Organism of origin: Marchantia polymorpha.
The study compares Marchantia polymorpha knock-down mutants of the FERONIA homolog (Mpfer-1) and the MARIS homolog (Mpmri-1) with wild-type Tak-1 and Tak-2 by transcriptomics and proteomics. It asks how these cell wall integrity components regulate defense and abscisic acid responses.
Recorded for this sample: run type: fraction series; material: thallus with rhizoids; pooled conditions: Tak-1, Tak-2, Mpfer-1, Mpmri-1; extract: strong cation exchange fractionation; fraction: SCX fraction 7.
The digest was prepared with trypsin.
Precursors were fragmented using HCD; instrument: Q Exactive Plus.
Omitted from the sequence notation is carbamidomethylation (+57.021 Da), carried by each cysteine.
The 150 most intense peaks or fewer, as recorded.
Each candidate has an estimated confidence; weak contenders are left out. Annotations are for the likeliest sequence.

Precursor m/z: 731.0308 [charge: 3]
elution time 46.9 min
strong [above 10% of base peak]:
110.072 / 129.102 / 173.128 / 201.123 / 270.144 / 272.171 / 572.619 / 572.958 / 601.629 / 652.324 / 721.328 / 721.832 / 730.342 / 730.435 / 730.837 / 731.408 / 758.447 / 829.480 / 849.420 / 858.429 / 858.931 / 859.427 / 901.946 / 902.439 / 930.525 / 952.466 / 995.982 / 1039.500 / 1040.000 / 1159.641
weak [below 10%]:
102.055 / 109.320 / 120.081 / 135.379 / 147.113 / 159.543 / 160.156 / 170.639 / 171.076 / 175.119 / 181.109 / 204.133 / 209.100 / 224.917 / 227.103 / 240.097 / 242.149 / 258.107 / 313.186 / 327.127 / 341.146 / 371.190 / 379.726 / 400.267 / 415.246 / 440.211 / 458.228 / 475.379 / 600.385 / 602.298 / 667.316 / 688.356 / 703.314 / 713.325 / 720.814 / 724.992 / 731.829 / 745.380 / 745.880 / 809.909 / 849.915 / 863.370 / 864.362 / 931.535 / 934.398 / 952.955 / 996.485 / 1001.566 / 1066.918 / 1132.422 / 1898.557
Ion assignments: 175.12 y1+, 272.17 y2+, 400.27 y3+, 600.39 y5+, 758.45 y7+, 379.73 y7++, 829.48 y8+, 415.25 y8++, 930.53 y9+, 1001.57 y10+, 1159.64 y12+, 688.36 y14++, 745.38 y15++, 809.91 y16++, 858.43 y17++, 901.95 y18++, 952.47 y19++, 995.98 y20++, 1039.50 y21++, 201.12 b2+, 849.42 y17-H2O++, 270.14 b3-H2O+, 371.19 b4-H2O+, 458.23 b5-H2O+, 173.13 a2+, 227.10 internal-PE, 341.15 internal-PEN, 102.06 imm. E, 745.88 y15++ 13C, 849.92 y17-H2O++ 13C, 858.93 y17++ 13C, 859.43 y17++ 13C2, 931.54 y9+ 13C, 996.49 y20++ 13C, 1040.00 y21++ 13C
Best match: LSSTSPENSESAATASASLKPR
Estimated probability: 99%
Modified residues: none
Formula: C89H151N27O37
Mass error: -2.7 ppm
Bonds covered: 17 of 21
Residues the ladder does not order: S9-E10, S11-A12, S16-A17, S18-L19